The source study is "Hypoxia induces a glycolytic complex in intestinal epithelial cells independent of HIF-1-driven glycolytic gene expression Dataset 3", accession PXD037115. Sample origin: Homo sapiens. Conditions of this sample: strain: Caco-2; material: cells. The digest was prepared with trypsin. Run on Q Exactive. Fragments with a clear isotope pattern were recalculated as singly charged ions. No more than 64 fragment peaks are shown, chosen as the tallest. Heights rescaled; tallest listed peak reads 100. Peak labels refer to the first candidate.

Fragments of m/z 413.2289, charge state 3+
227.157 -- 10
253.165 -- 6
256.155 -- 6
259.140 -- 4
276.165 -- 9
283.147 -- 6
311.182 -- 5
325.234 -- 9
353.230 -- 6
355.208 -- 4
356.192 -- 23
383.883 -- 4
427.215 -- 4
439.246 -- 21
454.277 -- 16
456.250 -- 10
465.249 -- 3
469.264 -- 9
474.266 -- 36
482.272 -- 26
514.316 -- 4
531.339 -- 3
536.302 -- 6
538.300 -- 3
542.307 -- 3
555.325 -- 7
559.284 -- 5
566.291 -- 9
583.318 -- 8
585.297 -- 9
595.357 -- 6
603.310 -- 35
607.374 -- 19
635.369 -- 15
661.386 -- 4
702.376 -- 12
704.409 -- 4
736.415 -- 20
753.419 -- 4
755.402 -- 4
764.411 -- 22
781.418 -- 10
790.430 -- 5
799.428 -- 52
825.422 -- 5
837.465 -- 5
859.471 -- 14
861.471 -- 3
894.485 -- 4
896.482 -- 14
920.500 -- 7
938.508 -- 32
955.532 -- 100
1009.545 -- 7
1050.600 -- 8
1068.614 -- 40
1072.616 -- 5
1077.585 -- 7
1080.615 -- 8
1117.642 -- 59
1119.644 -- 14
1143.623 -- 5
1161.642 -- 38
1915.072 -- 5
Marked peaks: -
Best match: no confident match
Neutral mass: 1236.665 Da